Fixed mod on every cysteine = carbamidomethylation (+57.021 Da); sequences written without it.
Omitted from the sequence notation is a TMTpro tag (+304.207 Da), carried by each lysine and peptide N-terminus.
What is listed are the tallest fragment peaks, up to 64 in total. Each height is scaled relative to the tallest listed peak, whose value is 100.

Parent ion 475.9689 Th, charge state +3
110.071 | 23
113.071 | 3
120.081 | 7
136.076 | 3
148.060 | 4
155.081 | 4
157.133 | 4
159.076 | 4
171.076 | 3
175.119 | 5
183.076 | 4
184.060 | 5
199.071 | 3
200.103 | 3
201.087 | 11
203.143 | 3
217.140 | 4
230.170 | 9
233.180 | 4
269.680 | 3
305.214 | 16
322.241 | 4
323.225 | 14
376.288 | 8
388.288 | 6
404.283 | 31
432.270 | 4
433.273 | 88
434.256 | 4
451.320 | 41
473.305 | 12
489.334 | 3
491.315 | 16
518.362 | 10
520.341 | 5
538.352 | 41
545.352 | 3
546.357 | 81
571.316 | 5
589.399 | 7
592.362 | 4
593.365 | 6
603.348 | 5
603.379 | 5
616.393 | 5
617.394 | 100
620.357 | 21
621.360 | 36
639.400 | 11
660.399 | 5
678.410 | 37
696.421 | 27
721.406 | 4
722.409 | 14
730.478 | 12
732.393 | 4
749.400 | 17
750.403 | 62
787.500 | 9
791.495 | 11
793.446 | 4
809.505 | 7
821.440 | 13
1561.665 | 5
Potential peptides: {"QIALGTSK": "99%"}
Modified residues: only the fixed ones
Formula: C51[13C]14H114N12[15N]4O18
Calculated monoisotopic mass: 1424.8848 Da
Matched intensity: 55%
Bonds covered: 7 of 7
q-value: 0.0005
From protein: DNA topoisomerase 1 (Top1, Q9WUL0)
Position in protein: 715-722
Protein's organism: Rattus norvegicus
Measured neutral mass: 1424.885 Da
Peaks accounted for: 617.394 [b3], 433.273 [b1], 546.357 [b2], 451.320 [y1], 538.352 [y2], 678.410 [y4-H2O], 696.421 [y4], 305.214 [intact tag], 730.478 [b4], 791.495 [y5-H2O], 639.400 [y3], 518.362 [a2], 787.500 [b5], 809.505 [y5], 589.399 [a3], 520.341 [y2-H2O], 159.076 [internal-GT], 269.680 [y2 2+]

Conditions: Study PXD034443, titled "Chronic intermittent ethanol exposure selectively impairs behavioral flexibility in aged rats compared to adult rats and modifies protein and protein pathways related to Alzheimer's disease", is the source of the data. Sampled organism(s): Rattus norvegicus. Hippocampus homogenized in 8 M urea/HEPES by sonication, reduced with TCEP, alkylated with iodoacetamide, trypsin digested; TMTpro labelled, fractionated, phosphopeptides enriched for phospho runs; analysed on Q Exactive HF. Sample details: material: hippocampus; time: young adult (8 weeks old at start); tmt mix: ethanol gavage and water gavage rats; fraction: 13. For digestion, trypsin was used. Which instrument? Q Exactive HF.